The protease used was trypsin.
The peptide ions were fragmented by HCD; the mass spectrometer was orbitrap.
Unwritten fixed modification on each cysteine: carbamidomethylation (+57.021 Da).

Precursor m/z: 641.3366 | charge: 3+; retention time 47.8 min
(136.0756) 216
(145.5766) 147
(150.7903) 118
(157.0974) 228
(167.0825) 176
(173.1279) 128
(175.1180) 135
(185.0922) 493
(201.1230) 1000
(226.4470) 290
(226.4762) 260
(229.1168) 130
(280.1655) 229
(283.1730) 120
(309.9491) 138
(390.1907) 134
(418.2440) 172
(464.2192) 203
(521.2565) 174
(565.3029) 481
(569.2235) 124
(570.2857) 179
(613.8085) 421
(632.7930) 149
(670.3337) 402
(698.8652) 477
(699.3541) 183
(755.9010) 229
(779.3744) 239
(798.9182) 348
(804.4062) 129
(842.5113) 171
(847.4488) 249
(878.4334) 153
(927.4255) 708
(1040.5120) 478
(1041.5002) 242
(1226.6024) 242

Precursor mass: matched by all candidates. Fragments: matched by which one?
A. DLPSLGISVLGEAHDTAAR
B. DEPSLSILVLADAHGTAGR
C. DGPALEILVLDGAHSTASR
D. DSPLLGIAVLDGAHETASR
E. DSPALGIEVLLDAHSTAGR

DLPSLGISVLGEAHDTAAR (A). Series b and y, matched ions: 13 for A, 1 for B, 1 for C, 4 for D and 2 for E.

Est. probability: 99%
Peak assignments: internal-PS-CO (157.0974) | internal-PS-H2O (167.0825) | y1 (175.1180) | internal-PS (185.0922) | a2 (201.1230) | b2 (229.1168) | y4 (418.2440) | y9^2 (464.2192) | b6-H2O (565.3029) | y11^2 (570.2857) | y12^2 (613.8085) | y6 (670.3337) | y14^2 (698.8652) | y16^2 (798.9182) | y17^2 (847.4488) | y9 (927.4255) | y10 (1040.5120) | y12 (1226.6024)